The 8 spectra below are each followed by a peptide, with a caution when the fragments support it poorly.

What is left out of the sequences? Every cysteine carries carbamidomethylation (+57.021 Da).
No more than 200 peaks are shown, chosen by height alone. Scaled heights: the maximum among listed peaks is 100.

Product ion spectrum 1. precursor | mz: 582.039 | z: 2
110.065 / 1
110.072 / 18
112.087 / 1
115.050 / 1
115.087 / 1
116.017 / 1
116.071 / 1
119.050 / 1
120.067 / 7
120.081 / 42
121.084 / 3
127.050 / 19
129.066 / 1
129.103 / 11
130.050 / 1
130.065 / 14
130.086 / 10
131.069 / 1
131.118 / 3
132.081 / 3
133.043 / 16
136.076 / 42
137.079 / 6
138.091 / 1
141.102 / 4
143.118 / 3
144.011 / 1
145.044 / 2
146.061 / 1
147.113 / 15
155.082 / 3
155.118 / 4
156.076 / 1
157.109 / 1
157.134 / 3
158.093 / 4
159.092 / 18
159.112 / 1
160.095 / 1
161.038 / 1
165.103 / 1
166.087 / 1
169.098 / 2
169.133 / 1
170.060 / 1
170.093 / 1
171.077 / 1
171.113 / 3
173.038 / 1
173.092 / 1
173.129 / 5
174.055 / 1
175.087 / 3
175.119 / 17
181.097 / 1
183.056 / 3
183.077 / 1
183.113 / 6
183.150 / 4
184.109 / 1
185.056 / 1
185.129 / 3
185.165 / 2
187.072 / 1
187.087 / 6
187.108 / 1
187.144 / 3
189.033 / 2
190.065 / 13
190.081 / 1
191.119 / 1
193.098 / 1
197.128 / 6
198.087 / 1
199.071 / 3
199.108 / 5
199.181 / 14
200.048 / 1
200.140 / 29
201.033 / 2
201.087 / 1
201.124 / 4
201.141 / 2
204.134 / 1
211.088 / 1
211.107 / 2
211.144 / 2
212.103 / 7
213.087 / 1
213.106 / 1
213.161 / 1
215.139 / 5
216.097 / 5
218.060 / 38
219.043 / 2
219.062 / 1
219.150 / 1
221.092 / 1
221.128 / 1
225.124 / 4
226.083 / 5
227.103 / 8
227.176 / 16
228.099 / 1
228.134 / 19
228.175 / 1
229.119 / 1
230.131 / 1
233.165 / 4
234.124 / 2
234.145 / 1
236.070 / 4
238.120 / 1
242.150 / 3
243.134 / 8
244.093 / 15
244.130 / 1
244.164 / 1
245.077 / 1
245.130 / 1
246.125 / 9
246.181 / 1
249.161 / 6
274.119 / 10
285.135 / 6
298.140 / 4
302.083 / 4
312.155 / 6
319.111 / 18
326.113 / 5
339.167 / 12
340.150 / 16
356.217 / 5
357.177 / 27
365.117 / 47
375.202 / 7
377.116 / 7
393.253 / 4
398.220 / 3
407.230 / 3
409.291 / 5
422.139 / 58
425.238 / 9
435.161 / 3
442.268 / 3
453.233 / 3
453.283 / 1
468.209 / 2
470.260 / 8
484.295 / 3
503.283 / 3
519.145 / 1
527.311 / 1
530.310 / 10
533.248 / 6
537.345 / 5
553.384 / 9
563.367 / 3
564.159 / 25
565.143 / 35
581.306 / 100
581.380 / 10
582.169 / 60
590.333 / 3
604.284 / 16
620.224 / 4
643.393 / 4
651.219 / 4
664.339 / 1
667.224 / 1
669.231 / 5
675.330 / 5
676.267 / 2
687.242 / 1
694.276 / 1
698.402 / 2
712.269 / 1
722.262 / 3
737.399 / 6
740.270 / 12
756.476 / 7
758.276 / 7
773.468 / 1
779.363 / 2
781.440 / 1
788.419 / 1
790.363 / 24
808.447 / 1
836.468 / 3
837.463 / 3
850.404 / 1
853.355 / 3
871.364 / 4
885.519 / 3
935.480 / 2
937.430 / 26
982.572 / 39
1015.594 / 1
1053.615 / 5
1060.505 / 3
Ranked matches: not identified

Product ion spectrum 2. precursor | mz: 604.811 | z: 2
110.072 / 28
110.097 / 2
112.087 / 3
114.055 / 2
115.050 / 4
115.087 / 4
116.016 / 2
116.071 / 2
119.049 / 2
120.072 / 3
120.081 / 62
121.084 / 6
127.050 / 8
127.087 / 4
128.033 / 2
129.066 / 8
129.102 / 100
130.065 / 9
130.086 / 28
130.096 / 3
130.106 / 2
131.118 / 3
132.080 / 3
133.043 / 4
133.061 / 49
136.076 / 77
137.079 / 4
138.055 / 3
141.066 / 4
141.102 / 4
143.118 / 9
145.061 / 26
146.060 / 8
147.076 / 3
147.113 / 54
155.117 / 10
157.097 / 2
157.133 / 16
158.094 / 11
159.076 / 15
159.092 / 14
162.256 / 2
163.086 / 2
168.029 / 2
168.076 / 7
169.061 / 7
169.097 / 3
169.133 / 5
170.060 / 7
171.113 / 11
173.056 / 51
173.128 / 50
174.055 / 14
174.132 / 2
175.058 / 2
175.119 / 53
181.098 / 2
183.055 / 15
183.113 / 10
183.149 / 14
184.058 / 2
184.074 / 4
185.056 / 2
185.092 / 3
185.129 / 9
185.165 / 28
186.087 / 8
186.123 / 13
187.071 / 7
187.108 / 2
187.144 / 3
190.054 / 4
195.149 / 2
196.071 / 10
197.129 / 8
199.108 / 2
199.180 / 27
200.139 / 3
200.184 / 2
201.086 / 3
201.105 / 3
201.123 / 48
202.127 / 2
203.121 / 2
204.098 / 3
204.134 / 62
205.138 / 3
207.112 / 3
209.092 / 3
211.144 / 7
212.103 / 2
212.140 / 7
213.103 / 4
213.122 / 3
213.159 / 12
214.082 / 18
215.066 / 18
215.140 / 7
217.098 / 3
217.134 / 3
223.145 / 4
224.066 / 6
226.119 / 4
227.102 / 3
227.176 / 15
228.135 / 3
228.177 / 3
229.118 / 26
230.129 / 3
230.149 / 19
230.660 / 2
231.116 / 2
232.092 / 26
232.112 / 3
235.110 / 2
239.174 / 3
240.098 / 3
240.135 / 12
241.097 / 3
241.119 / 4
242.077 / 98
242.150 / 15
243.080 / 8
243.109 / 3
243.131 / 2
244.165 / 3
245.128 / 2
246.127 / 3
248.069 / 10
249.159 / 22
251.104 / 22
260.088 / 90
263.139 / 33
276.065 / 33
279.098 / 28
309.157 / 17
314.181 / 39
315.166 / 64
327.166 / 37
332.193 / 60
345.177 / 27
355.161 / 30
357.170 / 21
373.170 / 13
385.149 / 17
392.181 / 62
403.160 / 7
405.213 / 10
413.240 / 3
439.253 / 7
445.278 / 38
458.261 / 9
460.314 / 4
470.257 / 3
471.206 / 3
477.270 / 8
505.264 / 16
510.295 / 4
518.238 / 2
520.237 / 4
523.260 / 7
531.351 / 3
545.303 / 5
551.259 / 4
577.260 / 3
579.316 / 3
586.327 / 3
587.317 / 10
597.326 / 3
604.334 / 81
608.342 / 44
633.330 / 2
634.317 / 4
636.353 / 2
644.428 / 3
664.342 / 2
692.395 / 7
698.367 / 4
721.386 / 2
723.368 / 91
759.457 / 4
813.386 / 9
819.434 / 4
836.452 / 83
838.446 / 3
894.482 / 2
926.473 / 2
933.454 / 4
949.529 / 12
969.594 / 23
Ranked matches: unknown

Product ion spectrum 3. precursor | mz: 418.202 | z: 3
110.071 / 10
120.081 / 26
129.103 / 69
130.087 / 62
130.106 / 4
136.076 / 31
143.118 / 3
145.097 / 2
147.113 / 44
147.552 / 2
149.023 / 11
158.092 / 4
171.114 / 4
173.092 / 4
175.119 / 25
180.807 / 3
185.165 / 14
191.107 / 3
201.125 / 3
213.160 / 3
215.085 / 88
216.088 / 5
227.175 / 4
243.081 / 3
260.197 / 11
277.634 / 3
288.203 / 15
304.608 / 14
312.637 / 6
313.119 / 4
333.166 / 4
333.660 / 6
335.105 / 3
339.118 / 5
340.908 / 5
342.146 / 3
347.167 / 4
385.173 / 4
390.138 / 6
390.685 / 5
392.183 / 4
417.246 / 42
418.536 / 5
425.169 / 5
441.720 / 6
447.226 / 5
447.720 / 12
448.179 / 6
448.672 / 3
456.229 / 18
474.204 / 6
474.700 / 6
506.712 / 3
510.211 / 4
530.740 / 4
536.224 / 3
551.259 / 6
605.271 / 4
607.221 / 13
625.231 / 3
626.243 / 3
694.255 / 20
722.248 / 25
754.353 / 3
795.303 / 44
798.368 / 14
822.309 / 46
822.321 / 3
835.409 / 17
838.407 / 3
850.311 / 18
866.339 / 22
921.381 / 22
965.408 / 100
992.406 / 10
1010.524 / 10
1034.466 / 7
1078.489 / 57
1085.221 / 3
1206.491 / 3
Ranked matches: unknown

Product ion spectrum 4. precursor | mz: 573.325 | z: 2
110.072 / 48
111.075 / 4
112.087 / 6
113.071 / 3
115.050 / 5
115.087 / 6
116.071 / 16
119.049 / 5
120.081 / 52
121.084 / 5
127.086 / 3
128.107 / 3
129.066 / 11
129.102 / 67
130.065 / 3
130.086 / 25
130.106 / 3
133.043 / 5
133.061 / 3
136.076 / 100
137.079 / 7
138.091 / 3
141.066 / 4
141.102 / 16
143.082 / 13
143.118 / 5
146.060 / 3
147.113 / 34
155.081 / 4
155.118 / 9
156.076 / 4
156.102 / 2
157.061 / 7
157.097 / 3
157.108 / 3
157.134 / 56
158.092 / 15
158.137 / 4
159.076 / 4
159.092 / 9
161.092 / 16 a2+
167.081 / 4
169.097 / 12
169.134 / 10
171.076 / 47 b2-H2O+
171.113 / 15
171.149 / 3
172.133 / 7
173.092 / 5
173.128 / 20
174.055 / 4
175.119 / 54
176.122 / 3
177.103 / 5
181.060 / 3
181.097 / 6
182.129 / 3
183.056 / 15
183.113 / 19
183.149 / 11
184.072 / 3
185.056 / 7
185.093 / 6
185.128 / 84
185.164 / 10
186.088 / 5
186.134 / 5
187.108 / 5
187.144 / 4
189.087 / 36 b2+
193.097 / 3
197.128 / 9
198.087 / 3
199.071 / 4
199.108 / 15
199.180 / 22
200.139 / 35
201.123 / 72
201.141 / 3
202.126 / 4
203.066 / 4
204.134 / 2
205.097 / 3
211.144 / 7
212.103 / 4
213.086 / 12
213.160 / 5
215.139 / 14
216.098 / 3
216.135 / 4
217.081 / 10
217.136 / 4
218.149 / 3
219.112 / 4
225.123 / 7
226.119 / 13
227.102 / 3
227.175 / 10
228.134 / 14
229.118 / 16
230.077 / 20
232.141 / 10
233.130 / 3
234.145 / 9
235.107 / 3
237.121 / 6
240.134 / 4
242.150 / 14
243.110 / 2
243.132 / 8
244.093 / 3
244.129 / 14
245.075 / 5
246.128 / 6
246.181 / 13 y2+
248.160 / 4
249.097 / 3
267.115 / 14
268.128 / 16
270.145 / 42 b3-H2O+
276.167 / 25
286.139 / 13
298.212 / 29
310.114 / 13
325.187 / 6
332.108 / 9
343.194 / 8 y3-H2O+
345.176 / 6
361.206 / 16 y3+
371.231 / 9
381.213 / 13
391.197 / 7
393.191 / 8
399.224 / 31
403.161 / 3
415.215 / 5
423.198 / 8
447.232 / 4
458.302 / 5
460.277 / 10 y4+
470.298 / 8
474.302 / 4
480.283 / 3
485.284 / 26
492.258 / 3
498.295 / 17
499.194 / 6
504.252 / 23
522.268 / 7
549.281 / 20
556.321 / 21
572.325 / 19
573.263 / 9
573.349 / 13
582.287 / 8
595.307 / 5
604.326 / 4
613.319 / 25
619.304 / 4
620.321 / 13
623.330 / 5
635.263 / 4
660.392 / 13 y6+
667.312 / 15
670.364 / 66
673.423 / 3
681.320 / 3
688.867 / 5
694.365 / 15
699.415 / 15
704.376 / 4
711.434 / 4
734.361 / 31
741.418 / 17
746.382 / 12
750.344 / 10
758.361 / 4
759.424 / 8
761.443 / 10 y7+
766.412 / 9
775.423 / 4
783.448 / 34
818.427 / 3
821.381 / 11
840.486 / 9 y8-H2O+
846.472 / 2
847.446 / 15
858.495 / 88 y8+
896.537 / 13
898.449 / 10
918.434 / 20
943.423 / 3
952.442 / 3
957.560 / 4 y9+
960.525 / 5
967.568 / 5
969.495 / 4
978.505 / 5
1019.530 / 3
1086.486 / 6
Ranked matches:
#1 STVPTSLVDKV [90%]
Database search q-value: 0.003

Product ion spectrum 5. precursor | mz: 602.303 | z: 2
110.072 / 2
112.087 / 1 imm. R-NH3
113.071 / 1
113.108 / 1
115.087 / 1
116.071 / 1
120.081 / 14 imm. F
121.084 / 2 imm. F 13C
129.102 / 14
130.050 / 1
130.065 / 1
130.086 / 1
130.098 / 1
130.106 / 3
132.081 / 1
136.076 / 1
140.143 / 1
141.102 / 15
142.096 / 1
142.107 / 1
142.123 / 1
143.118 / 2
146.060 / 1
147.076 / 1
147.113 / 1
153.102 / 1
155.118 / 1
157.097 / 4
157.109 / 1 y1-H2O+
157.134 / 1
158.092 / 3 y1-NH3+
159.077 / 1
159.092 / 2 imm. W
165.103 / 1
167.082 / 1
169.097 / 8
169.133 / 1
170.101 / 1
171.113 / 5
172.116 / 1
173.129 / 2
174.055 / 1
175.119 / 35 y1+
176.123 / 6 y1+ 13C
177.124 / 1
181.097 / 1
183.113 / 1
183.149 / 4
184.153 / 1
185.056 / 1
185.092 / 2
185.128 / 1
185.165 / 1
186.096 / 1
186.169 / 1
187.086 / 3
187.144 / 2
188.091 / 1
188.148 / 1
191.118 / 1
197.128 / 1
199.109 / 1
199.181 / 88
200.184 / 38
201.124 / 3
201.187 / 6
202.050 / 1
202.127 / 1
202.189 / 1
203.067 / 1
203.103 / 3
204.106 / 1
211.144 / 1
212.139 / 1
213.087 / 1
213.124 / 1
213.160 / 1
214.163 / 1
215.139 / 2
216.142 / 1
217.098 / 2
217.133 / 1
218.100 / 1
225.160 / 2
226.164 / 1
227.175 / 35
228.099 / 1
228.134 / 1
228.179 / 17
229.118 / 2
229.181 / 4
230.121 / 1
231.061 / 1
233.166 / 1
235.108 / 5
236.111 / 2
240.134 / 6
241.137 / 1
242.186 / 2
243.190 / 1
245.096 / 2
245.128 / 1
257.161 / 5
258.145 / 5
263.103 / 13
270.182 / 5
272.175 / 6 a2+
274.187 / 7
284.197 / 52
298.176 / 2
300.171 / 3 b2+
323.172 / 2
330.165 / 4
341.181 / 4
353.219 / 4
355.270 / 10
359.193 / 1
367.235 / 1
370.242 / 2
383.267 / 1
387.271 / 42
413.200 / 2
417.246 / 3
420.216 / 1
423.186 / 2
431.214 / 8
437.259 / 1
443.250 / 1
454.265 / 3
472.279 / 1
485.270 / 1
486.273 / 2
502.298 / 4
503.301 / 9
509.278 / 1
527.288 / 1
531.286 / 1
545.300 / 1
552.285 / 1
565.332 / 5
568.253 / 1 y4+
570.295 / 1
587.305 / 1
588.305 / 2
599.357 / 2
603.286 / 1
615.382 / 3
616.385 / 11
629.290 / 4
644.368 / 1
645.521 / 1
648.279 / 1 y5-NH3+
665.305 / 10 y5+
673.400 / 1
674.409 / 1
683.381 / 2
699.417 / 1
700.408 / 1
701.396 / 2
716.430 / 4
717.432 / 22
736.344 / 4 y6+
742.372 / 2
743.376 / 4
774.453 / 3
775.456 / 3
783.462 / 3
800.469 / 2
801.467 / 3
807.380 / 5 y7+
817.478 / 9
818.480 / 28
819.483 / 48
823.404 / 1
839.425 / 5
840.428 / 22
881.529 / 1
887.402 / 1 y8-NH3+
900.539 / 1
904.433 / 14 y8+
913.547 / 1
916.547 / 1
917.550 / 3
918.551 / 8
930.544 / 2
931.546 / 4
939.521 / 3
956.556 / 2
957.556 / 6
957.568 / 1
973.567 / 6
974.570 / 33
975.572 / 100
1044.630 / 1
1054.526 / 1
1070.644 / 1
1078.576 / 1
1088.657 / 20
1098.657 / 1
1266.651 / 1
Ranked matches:
#1 LWPAAPFMDR [65%]
#2 something else [35%]

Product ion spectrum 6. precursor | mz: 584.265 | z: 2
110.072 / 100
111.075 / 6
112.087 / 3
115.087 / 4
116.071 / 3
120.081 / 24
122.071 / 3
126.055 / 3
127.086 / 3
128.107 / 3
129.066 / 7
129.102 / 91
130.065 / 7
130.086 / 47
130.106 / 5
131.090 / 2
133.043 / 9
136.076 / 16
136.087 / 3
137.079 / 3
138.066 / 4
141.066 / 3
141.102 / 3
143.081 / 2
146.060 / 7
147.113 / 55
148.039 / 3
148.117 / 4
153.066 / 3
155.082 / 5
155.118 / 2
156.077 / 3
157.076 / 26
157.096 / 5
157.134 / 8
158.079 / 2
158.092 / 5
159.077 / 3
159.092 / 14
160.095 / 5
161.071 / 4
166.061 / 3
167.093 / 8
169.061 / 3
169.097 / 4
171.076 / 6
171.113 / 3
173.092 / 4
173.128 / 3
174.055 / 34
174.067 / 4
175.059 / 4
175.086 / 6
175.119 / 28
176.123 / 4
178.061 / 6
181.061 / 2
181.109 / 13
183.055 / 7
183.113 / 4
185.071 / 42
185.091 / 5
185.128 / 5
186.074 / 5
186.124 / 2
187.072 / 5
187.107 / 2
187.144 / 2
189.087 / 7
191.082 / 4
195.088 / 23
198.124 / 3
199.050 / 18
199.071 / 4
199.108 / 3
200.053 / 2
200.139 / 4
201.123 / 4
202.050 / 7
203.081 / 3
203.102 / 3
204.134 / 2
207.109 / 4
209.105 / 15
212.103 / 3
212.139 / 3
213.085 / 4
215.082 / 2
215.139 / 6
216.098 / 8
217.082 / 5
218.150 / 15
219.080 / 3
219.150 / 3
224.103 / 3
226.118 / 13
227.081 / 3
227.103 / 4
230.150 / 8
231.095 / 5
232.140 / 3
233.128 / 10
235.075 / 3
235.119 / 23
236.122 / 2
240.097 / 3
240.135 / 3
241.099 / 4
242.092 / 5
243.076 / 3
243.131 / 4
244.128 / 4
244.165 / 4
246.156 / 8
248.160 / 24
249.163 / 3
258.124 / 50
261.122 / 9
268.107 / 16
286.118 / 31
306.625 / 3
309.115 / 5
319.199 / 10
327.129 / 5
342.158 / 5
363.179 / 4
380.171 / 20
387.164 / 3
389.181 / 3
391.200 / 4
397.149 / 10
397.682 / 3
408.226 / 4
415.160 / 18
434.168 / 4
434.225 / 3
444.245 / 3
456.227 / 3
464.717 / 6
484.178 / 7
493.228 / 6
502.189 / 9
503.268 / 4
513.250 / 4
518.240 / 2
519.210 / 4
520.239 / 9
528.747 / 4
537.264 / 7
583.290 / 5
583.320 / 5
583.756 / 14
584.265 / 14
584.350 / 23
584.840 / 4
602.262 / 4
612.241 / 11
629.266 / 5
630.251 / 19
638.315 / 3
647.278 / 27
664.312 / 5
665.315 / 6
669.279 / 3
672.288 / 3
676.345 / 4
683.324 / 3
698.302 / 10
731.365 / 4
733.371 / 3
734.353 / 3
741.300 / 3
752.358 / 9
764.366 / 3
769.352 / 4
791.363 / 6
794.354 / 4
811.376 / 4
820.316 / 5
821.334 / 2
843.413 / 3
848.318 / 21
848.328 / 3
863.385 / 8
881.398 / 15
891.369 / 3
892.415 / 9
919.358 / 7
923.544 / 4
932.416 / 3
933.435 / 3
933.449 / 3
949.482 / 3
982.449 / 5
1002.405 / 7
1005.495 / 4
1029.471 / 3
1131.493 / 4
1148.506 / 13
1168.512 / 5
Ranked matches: unidentified

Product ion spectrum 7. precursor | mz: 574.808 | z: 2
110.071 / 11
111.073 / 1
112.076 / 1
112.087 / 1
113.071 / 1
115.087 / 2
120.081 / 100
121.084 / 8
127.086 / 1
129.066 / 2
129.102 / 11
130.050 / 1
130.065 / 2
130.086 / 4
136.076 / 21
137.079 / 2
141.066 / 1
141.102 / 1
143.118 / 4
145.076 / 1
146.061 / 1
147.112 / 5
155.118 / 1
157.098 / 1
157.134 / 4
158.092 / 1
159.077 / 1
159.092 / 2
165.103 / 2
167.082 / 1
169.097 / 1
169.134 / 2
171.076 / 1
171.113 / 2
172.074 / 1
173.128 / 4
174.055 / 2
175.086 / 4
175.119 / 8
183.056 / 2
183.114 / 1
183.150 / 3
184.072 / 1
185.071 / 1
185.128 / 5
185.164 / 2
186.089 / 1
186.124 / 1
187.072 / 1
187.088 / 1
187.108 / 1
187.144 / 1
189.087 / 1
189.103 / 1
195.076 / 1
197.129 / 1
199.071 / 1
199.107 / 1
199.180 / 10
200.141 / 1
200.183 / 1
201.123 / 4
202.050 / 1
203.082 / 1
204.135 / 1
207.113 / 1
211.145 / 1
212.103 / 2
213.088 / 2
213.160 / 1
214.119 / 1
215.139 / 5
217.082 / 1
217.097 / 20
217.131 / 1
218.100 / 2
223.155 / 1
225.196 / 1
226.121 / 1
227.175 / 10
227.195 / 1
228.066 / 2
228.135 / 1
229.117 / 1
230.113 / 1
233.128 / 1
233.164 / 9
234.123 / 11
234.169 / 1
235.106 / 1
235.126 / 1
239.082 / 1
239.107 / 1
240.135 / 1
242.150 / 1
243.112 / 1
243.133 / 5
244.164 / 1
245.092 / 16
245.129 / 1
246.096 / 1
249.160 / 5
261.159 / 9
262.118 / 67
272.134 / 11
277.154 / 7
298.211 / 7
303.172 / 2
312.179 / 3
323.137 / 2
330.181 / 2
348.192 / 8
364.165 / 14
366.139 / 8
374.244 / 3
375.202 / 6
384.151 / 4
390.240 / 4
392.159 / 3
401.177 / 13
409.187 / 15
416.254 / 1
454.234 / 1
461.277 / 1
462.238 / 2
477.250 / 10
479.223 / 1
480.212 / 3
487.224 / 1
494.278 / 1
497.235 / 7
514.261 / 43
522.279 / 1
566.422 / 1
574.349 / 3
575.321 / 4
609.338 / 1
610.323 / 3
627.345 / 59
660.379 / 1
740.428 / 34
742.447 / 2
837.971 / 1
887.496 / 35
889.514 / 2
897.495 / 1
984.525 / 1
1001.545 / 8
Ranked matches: no confident match

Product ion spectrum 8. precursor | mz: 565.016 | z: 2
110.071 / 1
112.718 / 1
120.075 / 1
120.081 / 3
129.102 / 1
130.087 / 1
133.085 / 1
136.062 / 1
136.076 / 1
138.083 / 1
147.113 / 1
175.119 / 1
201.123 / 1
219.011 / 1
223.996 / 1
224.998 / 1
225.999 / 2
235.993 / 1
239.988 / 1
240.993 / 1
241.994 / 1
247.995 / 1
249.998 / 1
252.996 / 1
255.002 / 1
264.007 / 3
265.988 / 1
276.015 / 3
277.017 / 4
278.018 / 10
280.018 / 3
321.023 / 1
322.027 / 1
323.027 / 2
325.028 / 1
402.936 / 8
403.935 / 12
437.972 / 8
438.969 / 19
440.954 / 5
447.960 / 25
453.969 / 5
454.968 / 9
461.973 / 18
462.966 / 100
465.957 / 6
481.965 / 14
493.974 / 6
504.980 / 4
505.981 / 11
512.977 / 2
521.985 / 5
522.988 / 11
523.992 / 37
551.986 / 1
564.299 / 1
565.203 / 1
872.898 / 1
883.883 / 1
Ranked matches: no confident match

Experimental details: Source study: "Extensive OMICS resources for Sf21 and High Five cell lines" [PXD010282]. Organisms in this study: Spodoptera frugiperda and Trichoplusia ni. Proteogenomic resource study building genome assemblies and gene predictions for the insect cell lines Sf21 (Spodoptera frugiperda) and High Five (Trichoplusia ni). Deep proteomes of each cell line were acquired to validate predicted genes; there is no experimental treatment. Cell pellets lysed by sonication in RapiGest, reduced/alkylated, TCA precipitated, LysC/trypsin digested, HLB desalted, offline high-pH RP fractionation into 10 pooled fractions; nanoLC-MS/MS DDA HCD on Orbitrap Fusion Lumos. The digest was prepared with trypsin. These are deconvoluted peaks, so an ion of higher charge, the precursor included, can appear at its 1+ m/z.